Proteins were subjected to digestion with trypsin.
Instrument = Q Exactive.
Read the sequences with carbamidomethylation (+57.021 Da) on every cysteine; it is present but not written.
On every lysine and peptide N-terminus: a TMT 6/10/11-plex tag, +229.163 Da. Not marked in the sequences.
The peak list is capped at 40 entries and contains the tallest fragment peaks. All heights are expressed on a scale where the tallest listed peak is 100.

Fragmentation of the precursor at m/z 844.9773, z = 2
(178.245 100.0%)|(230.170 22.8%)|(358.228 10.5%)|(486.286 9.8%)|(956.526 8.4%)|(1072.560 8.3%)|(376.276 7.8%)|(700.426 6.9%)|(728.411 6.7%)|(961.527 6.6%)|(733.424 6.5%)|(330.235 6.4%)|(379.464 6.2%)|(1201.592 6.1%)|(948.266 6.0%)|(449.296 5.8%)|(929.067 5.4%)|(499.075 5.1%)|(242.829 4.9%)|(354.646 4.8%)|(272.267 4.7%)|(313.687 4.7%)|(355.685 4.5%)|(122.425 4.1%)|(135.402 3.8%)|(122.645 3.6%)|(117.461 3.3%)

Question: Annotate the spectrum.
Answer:
230.17 intact tag
330.24 a1
358.23 b1
376.28 y1
486.29 b2
728.41 b4
733.42 y4
956.53 b6
961.53 y6
1072.56 y7-H2O

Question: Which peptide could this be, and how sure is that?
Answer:
1) QQLELDDELK (confidence 0.99)

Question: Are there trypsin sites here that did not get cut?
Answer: None.